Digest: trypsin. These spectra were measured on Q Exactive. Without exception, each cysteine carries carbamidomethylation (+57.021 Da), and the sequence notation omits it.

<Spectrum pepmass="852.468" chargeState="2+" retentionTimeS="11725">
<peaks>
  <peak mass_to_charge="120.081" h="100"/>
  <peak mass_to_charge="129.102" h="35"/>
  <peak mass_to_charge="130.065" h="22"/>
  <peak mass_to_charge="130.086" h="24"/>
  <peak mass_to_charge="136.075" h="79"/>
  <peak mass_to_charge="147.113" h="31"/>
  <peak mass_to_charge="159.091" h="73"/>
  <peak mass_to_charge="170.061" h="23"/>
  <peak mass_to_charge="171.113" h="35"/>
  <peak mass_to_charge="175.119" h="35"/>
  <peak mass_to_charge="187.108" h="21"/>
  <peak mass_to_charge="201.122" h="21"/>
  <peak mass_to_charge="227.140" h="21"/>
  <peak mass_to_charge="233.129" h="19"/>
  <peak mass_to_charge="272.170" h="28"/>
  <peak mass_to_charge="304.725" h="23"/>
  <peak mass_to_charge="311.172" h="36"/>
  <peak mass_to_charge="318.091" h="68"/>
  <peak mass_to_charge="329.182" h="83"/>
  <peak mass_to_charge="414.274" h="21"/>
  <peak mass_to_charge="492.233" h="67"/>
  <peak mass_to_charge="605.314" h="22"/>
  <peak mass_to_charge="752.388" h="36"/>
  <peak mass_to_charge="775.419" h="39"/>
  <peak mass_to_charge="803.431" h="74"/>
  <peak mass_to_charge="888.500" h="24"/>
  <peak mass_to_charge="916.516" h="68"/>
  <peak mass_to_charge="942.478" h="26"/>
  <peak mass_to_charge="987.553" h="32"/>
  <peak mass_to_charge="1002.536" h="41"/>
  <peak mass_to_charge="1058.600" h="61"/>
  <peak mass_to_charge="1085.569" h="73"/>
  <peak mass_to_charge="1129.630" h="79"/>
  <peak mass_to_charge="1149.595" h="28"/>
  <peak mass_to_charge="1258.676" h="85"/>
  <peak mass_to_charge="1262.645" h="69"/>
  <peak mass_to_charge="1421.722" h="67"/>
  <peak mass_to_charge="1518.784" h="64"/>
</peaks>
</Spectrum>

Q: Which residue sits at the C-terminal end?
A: Lysine (K)

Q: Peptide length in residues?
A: A total of 16 residues.

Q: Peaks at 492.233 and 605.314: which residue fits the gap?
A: The spacing of 113.081 matches leucine or isoleucine (L/I), whose residue mass is 113.084.

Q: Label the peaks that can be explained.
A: 147.113 -> y1 +K, 492.233 -> y4 +EES, 605.314 -> y5 +I, 775.419 -> y7 +GL, 888.500 -> y8 +L, 1002.536 -> y9 +N, 1149.595 -> y10 +M(ox), 1262.645 -> y11 +L, 329.182 -> b4, 129.102 -> y1-H2O, 130.086 -> y1-NH3, 311.172 -> b4-H2O

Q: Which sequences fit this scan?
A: SALGILM(ox)NLGLIEESK
Assignment confidence: 98%
Other candidates: none in contention
Likely also present: WPYEAAAIAFEAIPR [z=2] - 175.119 -> y1, 272.170 -> y2, 1058.600 -> y10, 1129.630 -> y11, 1258.676 -> y12, 1518.784 -> y14